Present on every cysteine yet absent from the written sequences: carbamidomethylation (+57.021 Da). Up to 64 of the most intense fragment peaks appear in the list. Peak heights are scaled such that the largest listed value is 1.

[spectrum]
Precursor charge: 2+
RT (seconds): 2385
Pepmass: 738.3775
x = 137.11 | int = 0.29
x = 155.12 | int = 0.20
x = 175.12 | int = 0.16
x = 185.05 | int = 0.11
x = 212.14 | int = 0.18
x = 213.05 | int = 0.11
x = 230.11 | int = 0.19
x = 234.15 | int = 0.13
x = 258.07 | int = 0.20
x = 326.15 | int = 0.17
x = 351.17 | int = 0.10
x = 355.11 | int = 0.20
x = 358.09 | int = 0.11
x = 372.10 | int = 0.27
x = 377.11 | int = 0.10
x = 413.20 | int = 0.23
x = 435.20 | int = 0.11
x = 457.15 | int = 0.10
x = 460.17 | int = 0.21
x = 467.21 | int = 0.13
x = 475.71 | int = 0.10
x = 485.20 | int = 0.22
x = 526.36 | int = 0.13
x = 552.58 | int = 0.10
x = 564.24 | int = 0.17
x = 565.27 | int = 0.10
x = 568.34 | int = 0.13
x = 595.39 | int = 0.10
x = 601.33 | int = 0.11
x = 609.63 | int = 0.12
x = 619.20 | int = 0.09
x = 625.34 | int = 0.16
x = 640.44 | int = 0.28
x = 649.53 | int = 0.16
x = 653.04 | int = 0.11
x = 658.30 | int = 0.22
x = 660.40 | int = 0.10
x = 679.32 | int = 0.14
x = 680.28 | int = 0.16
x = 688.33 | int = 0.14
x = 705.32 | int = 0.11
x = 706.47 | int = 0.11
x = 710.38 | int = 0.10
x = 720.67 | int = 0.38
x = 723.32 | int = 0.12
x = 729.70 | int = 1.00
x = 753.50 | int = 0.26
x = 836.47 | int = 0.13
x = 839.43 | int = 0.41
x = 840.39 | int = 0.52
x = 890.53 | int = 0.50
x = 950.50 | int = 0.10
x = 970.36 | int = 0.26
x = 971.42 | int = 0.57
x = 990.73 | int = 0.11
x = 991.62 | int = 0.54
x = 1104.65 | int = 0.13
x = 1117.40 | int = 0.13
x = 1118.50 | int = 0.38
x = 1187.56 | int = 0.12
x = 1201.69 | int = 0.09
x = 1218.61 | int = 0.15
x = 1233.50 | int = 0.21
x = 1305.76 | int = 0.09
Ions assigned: 155.12 y1 | 326.15 y3 | 413.20 y4 | 526.36 y5 | 640.44 y6 | 753.50 y7 | 890.53 y8 | 991.62 y9 | 1104.65 y10 | 1218.61 y11 | 258.07 b2 | 372.10 b3 | 485.20 b4 | 723.32 b6 | 836.47 b7 | 950.50 b8 | 137.11 y1-H2O | 355.11 b3-NH3 | 467.21 b4-H2O | 568.34 b5-H2O | 705.32 b6-H2O | 230.11 a2 | 457.15 a4 | 729.70 p-H2O²⁺
Ranked matches:
1) CPNLTHLNLSGNK(+8) (very strong, 99%)
Formula: C55[13C]6H102N18[15N]2O20S
Calculated monoisotopic mass: 1474.7442 Da
Error: -2.5 ppm
Intensity explained: 46%
Bonds covered: 10 of 12
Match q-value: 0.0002
From protein: Acidic leucine-rich nuclear phosphoprotein 32 family member A (ANP32A, P39687)
Residues: 87-99
Protein's organism: Homo sapiens
Measured neutral mass: 1474.740 Da
Order not fixed by the main ion series: C1-P2, G11-N12

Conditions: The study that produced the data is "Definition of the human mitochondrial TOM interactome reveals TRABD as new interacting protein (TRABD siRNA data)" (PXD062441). This one is from Homo sapiens. Recorded for this sample: strain: HEK293 Flp-In T-REx; material: whole cell lysate; medium: SILAC DMEM high glucose with 10% dialyzed FBS; time: 72 h after siRNA transfection; silac mix: TRABD siRNA versus non-targeting siRNA. Digest: trypsin. Instrument: Orbitrap Ascend, HCD. The fragment scans are low resolution (about ±0.5 m/z).